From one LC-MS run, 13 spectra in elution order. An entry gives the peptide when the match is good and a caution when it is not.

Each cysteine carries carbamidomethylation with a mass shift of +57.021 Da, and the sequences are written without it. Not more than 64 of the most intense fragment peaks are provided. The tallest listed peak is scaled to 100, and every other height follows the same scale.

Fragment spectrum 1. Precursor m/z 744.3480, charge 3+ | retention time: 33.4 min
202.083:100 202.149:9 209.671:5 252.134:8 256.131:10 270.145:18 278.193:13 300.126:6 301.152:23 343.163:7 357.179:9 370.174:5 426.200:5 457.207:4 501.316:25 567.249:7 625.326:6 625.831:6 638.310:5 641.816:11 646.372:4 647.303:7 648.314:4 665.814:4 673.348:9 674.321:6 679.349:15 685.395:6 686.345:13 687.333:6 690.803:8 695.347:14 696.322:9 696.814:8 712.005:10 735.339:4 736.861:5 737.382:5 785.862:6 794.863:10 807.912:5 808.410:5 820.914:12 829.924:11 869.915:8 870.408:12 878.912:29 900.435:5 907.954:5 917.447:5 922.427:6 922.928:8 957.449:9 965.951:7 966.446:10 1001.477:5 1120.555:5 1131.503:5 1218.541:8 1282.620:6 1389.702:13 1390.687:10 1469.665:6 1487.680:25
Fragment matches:
  202.08 b2
  252.13 int PAT-18
  256.13 int SPA
  270.15 int PAT
  301.15 b3
  343.16 int SSPA
  357.18 int SPAT
  370.17 b4-18
  457.21 b5-18
  501.32 y4
  685.40 y6-98
  695.35 y14-98^2
  735.34 y14-18^2
  785.86 y15-18^2
  794.86 y15^2
  829.92 y17-98^2
  869.92 y17-18^2
  870.41 y7
  878.91 y17^2
  922.43 y18^2
  922.93 y18^2 isotope
  957.45 y8
  965.95 y19^2
  966.45 y19^2 isotope
  1120.56 y11-98
  1131.50 y10
  1218.54 y11
  1389.70 y14-98
  1469.67 y14-18
  1487.68 y14
Proposed peptide: SNVSSPATPTASSSSSTT(+79.97)PTRK - favoured or SNVSSPATPTASSSSST(+79.97)TPTRK - outside chance or SNVSSPATPTASSSSS(+79.97)TTPTRK - outside chance
Localization is not certain.
Neutral mass: 2230.022 Da

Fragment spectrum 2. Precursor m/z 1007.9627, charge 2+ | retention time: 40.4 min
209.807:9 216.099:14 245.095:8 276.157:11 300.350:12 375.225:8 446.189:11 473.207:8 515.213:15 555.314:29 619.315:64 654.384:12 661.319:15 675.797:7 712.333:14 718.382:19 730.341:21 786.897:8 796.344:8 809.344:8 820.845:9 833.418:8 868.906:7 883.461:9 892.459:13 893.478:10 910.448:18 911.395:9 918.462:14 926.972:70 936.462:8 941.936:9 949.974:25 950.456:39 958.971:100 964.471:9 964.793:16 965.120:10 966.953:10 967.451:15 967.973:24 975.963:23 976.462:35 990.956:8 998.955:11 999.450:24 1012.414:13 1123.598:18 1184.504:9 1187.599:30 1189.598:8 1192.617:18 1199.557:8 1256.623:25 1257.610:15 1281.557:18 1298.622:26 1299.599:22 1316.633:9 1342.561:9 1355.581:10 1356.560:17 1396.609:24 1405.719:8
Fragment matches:
  216.10 b2
  245.10 int PM(+15.99)
  276.16 y2
  375.23 y3
  446.19 b4
  473.21 int PM(+15.99)VE
  515.21 b5-18
  555.31 y5-64
  619.32 y5
  654.38 y6-64
  661.32 b6
  718.38 y6
  730.34 b7-98
  786.90 y14-98^2
  820.85 b14^2
  833.42 y7
  941.94 y16-18^2
  958.97 p-98^2
  975.96 p-64^2
  976.46 p-64^2 isotope
  998.96 p-18^2
  999.45 p-17^2
  1123.60 y10-64
  1187.60 y10
  1199.56 b11-98
  1256.62 y11-98
  1298.62 b12-98
  1396.61 b12
Proposed peptide: NTETSKS(+79.97)PEKDVPM(+15.99)VEK - probable or NTETS(+79.97)KSPEKDVPM(+15.99)VEK - outside chance
Localization is not certain.
Mods: phosphorylation on S7 and oxidation on M14
Explained intensity: 53%
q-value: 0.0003
Neutral mass: 2013.911 Da

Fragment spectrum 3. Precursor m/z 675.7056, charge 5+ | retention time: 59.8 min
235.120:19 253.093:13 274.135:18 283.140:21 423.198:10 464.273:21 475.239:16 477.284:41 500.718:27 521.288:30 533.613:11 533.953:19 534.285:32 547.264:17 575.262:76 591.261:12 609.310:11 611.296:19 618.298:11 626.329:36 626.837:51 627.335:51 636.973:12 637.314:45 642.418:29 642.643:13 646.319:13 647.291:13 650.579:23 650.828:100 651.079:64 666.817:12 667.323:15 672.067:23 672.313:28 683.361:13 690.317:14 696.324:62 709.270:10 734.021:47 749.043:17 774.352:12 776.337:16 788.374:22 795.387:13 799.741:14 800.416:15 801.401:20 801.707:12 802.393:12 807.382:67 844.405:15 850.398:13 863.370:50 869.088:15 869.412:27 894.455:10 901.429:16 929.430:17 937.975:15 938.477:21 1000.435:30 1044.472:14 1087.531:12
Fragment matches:
  283.14 int PGQ
  475.24 y3
  500.72 y8^2
  575.26 b5-98
  647.29 y5
  672.31 b6-98
  696.32 y19^3
  734.02 y20^3
  776.34 y6
  788.37 y21^3
  807.38 y22^3
  863.37 y7
  869.09 y24^3
  901.43 y25^3
  1000.44 y8
Proposed peptide: S(+79.97)KS(+79.97)PIPGQGYLGTERPSSVSSVHSEGDYHR - favoured or SKS(+79.97)PIPGQGYLGTERPSSVS(+79.97)SVHSEGDYHR - outside chance
Localization is not certain.
Neutral mass: 3373.492 Da

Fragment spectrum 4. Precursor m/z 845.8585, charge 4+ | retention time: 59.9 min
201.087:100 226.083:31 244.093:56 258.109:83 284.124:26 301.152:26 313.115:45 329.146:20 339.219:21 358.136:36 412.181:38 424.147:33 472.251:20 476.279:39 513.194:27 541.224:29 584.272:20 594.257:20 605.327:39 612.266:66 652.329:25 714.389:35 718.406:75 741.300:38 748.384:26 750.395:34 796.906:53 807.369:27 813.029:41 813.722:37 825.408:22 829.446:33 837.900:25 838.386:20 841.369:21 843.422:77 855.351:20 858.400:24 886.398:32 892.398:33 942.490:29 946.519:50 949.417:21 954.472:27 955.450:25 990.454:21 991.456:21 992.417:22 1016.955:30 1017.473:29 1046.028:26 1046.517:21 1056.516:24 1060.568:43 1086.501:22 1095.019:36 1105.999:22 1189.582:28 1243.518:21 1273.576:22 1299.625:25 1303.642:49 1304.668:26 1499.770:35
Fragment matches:
  201.09 b2
  258.11 b3
  301.15 y5^2
  329.15 b4
  358.14 int ENN
  472.25 y4
  513.19 b6-98
  584.27 y5-17
  612.27 b7-98
  741.30 b8-98
  825.41 y7-18
  843.42 y7
  855.35 b9-98
  942.49 y8
  992.42 b19-98^2
  1299.63 y11
Proposed peptide: AEGAS(+79.97)DVENNEGVTNHT(+79.97)PVNENVELEHSTK - favoured or AEGAS(+79.97)DVENNEGVT(+79.97)NHTPVNENVELEHSTK - outside chance
Localization is not certain.
Neutral mass: 3379.405 Da

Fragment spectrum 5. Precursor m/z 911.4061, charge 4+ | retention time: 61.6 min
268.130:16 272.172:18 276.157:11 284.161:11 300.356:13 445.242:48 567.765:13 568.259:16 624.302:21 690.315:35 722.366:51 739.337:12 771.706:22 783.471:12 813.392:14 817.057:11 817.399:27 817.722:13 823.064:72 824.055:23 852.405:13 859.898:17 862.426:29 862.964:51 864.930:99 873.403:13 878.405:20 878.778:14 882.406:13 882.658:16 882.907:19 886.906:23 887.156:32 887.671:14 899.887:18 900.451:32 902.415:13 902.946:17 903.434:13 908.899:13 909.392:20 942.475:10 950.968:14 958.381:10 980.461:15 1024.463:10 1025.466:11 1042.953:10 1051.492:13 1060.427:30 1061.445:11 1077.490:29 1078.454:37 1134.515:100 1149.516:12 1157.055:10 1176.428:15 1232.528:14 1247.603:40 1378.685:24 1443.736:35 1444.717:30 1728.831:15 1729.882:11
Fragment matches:
  276.16 y2
  284.16 b3-18
  567.77 y11^2
  624.30 y12^2
  690.32 y6
  722.37 y14^2
  771.71 y24^3
  823.06 y26^3
  864.93 y17^2
  886.91 p-98^4
  887.16 p-98^4 isotope
  900.45 y18^2
  908.90 b19-98^2
  942.48 y19-17^2
  950.97 y19^2
  1051.49 y21^2
  1077.49 y10
  1078.45 b10-98
  1134.52 y11
  1149.52 b24-98^2
  1157.06 y24^2
  1176.43 b10
  1232.53 b12-98
  1247.60 y12
  1443.74 y14
  1728.83 y17
Proposed peptide: TSIKSHMS(+79.97)GS(+79.97)PGPGGSNTAPSTPVIGGSDKPGMEEK - outside chance or TS(+79.97)IKSHMSGS(+79.97)PGPGGSNTAPSTPVIGGSDKPGMEEK - outside chance or TSIKS(+79.97)HMSGS(+79.97)PGPGGSNTAPSTPVIGGSDKPGMEEK - outside chance or TS(+79.97)IKSHMS(+79.97)GSPGPGGSNTAPSTPVIGGSDKPGMEEK - outside chance
Localization is not certain.
Neutral mass: 3641.595 Da

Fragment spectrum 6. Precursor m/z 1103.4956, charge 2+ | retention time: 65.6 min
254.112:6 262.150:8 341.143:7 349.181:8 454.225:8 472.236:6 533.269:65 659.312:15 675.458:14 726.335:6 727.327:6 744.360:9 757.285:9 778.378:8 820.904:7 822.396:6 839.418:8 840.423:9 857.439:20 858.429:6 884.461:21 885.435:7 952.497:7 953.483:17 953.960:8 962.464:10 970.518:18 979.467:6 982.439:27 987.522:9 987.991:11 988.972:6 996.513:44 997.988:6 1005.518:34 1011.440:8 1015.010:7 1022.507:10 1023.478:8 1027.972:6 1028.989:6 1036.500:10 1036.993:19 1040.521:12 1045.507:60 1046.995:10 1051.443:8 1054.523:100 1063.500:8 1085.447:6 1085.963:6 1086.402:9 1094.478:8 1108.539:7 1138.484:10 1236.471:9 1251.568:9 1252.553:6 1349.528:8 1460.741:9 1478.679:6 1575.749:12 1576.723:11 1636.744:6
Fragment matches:
  254.11 b3-18
  262.15 y2
  341.14 b4-18
  349.18 y3
  454.23 b5-18
  472.24 b5
  533.27 y5
  659.31 y7-98
  726.34 b8-18
  727.33 b8-17
  744.36 b8
  757.29 y7
  839.42 b9-18
  840.42 b9-17
  857.44 b9
  884.46 y9-98
  952.50 b10-18
  953.48 b10-17
  962.46 y19-98^2
  970.52 b10
  982.44 y9
  1011.44 y19^2
  1040.52 b11-17
  1051.44 y10-98
  1054.52 p-98^2
  1094.48 p-18^2
  1138.48 y11-98
  1236.47 y11
  1251.57 y12-98
  1349.53 y12
  1478.68 y14-98
  1575.75 b16-98
  1636.74 y16-98
Proposed peptide: SPSSLSANIISS(+79.97)PKGS(+79.97)PSSSR - secure
Mods: phosphorylation on S12 and phosphorylation on S16
Explained intensity: 57%
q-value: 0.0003
Neutral mass: 2204.977 Da

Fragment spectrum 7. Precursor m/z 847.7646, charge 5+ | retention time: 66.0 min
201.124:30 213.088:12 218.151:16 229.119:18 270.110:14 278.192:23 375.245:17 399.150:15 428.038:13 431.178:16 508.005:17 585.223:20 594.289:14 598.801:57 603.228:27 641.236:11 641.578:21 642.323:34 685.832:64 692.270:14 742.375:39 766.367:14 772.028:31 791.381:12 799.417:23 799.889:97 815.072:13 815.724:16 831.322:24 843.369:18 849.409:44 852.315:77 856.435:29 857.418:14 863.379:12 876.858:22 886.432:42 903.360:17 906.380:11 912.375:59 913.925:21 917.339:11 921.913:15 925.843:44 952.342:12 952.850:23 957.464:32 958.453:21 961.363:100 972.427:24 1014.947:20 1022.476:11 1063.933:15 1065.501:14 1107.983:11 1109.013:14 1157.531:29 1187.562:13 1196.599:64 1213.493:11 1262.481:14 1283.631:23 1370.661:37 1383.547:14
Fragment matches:
  201.12 y2-17
  218.15 y2
  229.12 int DI
  270.11 b5^2
  431.18 int SDID
  598.80 y11^2
  603.23 int PSSESD
  641.24 b17^3
  642.32 y12^2
  685.83 y13^2
  692.27 b12-98^2
  742.38 y14^2
  772.03 y22^3
  791.38 y15-17^2
  799.89 y15^2
  852.32 b8-98
  856.44 y16^2
  876.86 b16-98^2
  886.43 y8
  912.38 b17-98^2
  917.34 b16-17^2
  925.84 b16^2
  952.34 b17-18^2
  952.85 b17-17^2
  957.46 y18^2
  961.36 b17^2
  1065.50 y20^2
  1109.01 y21^2
  1157.53 y22^2
  1196.60 y11
  1213.49 b23-98^2
  1262.48 b23^2
  1283.63 y12
  1370.66 y13
  1383.55 b12-98
Proposed peptide: NTADHDES(+79.97)PPRT(+79.97)PTGNAPSSESDIDISSPNVSHDESIAK - favoured or NT(+79.97)ADHDESPPRT(+79.97)PTGNAPSSESDIDISSPNVSHDESIAK - outside chance or NTADHDES(+79.97)PPRTPT(+79.97)GNAPSSESDIDISSPNVSHDESIAK - outside chance
Localization is not certain.
Neutral mass: 4233.787 Da

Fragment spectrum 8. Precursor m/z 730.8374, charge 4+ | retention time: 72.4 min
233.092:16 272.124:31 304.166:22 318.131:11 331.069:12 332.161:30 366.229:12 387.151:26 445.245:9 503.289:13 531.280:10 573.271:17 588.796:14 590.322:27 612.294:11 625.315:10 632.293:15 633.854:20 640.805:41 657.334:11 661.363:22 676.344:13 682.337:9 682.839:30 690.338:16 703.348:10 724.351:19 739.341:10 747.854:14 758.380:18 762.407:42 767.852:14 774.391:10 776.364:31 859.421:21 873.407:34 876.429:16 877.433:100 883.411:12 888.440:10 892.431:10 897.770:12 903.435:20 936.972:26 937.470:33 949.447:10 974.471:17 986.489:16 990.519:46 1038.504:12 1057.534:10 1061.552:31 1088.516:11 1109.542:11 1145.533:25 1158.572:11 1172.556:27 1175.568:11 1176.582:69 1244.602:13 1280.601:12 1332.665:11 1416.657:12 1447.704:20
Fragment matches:
  233.09 b2-98
  272.12 int AEA
  331.07 b2
  332.16 b3-98
  387.15 int DGVD
  445.25 b4-98
  612.29 b11-98^2
  640.81 b12-98^2
  657.33 y6
  690.34 b13-98^2
  747.85 b14-98^2
  758.38 y7
  776.36 b15-98^2
  873.41 y8
  883.41 b17-98^2
  986.49 y9
  1038.50 b9-98
  1057.53 y10
  1109.54 b10-98
  1172.56 y11
  1280.60 b12-98
Proposed peptide: YS(+79.97)VLQQHAEANGVDGVDALDTASHTNK - secure
Mods: phosphorylation on S2
Explained intensity: 31%
Neutral mass: 2919.320 Da

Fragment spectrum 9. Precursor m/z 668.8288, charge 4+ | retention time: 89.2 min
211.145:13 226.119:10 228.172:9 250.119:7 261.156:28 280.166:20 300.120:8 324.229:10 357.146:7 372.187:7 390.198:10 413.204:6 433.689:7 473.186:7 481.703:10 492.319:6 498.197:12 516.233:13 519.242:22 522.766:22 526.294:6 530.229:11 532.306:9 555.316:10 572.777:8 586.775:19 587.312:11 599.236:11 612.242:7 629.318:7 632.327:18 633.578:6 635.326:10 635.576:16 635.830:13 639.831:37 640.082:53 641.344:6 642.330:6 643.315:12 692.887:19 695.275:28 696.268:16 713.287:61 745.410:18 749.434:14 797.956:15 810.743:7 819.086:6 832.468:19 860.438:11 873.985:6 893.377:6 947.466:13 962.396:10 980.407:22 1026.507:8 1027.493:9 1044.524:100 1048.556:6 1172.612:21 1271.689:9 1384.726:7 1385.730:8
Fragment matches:
  211.15 int PL
  228.17 int VK
  261.16 y2
  300.12 b6^2
  324.23 int PLL
  357.15 b7^2
  372.19 y3-18
  390.20 y3
  413.20 int PSDL
  498.20 b5
  519.24 y4
  522.77 y9^2
  532.31 y14^3
  599.24 b6
  632.33 y5
  692.89 y12^2
  695.28 b7-18
  696.27 b7-17
  713.29 b7
  745.41 y6
  749.43 y13^2
  797.96 y14^2
  832.47 y15-98^2
  860.44 y7
  893.38 b9-18
  947.47 y8
  980.41 b10-98
  1026.51 y9-18
  1027.49 y9-17
  1044.52 y9
  1172.61 y10
  1271.69 y11
Proposed peptide: TGSDHTNPTS(+79.97)PLLVKPSDLLEENK - secure
Mods: phosphorylation on S10
Explained intensity: 61%
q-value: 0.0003
Neutral mass: 2671.286 Da

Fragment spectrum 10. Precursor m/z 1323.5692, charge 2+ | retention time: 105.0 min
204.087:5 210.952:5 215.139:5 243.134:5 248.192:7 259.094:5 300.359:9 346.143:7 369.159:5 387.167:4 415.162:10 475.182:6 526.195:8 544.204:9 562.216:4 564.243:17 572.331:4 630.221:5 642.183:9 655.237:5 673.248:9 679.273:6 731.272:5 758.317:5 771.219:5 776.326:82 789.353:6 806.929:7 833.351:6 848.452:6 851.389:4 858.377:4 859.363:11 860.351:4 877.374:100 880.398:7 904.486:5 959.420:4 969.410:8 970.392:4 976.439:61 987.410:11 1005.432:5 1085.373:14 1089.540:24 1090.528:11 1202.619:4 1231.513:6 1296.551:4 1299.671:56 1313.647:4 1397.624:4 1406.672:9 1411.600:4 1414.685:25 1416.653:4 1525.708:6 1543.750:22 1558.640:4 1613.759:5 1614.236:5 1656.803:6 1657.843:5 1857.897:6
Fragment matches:
  215.14 int IE-28
  243.13 int IE
  259.09 int EE
  562.22 b5-98
  564.24 y4
  630.22 int PDCQE
  642.18 b5-18
  679.27 y5
  758.32 y6-18
  771.22 b6-18
  776.33 y6
  859.36 y7-18
  860.35 y7-17
  877.37 y7
  959.42 y8-17
  976.44 y8
  1005.43 b9-98
  1085.37 b9-18
  1089.54 y9
  1202.62 y10
  1299.67 y11
  1414.69 y12
  1525.71 y13-18
  1543.75 y13
  1656.80 y14
  1857.90 y16
Proposed peptide: ESS(+79.97)FEESNIEDPLIVTPDCQEK - uncertain or ES(+79.97)SFEESNIEDPLIVTPDCQEK - uncertain
Localization is not certain.
Neutral mass: 2645.124 Da

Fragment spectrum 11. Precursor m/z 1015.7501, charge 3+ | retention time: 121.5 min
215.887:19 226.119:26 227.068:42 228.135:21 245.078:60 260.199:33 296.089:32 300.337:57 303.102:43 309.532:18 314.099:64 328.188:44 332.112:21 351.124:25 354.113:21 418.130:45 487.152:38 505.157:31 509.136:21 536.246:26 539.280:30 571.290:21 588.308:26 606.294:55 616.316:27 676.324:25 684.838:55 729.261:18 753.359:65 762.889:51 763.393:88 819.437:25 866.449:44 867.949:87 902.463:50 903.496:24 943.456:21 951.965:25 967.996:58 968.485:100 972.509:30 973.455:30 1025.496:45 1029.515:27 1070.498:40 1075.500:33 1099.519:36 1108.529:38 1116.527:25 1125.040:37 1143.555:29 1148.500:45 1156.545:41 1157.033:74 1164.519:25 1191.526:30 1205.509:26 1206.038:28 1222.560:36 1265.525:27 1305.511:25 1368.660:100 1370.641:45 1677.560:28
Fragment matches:
  226.12 int PQ
  227.07 int ED-18
  245.08 int ED
  260.20 y2
  303.10 b2
  314.10 int EDS-18
  332.11 int EDS
  418.13 b3
  487.15 b4-18
  505.16 b4
  509.14 int MDM(+15.99)D
  606.29 y5
  676.32 y11-17^2
  684.84 y11^2
  753.36 y6
  762.89 y12^2
  763.39 y12^2 isotope
  819.44 y13^2
  866.45 y7
  867.95 y14^2
  902.46 y15-98^2
  968.00 y16-98^2
  1025.50 y17-98^2
  1029.52 y8
  1143.56 y9
  1156.55 y19-98^2
  1205.51 y19^2
  1368.66 y11
  1677.56 b13
Proposed peptide: (+42.01)-MEDSMDM(+15.99)DMS(+79.97)PLRPQNYLFGCELK - probable or (+42.01)-MEDSM(+15.99)DMDMS(+79.97)PLRPQNYLFGCELK - outside chance
Localization is not certain.
Mods: acetylation on the N-terminus, oxidation on M7 and phosphorylation on S10
Explained intensity: 53%
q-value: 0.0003
Neutral mass: 3044.228 Da

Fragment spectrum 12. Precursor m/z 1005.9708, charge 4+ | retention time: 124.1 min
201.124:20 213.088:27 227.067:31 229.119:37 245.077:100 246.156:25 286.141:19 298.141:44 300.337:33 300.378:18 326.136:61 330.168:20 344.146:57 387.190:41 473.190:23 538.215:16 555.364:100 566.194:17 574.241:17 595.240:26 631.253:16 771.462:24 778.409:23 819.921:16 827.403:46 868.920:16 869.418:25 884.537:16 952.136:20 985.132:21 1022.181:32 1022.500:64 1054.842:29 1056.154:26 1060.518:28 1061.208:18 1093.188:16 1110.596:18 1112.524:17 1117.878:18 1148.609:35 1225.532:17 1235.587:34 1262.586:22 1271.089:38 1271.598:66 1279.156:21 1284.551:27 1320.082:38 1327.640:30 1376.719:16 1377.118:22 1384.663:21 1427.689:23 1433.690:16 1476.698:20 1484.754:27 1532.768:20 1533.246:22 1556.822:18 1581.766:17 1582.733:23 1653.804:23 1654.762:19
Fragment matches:
  201.12 int LS
  213.09 int DP
  227.07 b2-18
  229.12 int VE
  245.08 b2
  246.16 y2
  286.14 int GLD
  326.14 b3-18
  330.17 int VET
  344.15 b3
  387.19 int VETG
  473.19 b4
  555.36 y5
  574.24 b5
  631.25 b6
  771.46 y7-98
  778.41 y14-98^2
  827.40 y14^2
  868.92 y15-98^2
  869.42 y7
  884.54 y8-98
  1022.50 y27^3
  1054.84 y28^3
  1093.19 y29^3
  1110.60 y9
  1225.53 y21-17^2
  1235.59 y22-98^2
  1271.09 y23-98^2
  1271.60 y23-98^2 isotope
  1284.55 y22^2
  1320.08 y23^2
  1327.64 y24-98^2
  1427.69 y26-98^2
  1476.70 y26^2
  1532.77 y28-98^2
  1533.25 y27^2
  1581.77 y28^2
  1653.80 y14
Proposed peptide: EDVETGLDPLSLLATECTGGKT(+79.97)PDSEDKLFS(+79.97)PVIAR - probable or EDVETGLDPLSLLATECT(+79.97)GGKTPDSEDKLFS(+79.97)PVIAR - outside chance
Localization is not certain.
Mods: phosphorylation on T22 and phosphorylation on S31
Explained intensity: 68%
Neutral mass: 4019.854 Da

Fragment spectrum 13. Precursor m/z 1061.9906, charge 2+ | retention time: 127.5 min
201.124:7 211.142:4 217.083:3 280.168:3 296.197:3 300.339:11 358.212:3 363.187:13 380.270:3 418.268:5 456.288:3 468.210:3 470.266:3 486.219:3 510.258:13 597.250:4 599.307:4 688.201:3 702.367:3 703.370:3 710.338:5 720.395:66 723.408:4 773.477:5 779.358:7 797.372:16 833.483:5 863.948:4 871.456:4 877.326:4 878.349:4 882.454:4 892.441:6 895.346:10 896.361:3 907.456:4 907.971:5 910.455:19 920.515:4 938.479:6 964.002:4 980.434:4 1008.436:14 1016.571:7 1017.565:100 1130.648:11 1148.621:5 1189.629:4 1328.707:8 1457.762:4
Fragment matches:
  201.12 b2
  217.08 int SE
  296.20 b3-18
  358.21 int PLF
  363.19 y3
  470.27 b5-98
  510.26 y4
  599.31 b6-98
  703.37 y6-17
  720.40 y6
  833.48 y7
  895.35 b8-98
  920.52 y8
  1008.44 b9-98
  1017.57 y9
  1130.65 y10
  1328.71 y12-98
  1457.76 y13-98
Proposed peptide: LSLS(+79.97)SES(+79.97)ELPSLPLFSEK - uncertain or LSLSS(+79.97)ES(+79.97)ELPSLPLFSEK - outside chance or LS(+79.97)LSSES(+79.97)ELPSLPLFSEK - outside chance
Localization is not certain.
Neutral mass: 2121.967 Da

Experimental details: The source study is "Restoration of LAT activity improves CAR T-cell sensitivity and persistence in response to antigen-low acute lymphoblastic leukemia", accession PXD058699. Species: Homo sapiens. Conditions of this sample: strain: Jurkat (CD22BBz CAR clone) co-incubated with NALM6; material: cells; time: 15 min co-incubation; extract: phosphopeptides (TiO2 and Fe-NTA enrichment); fraction: high pH fraction 11. Digest: trypsin. These are HCD spectra acquired on Q Exactive HF-X.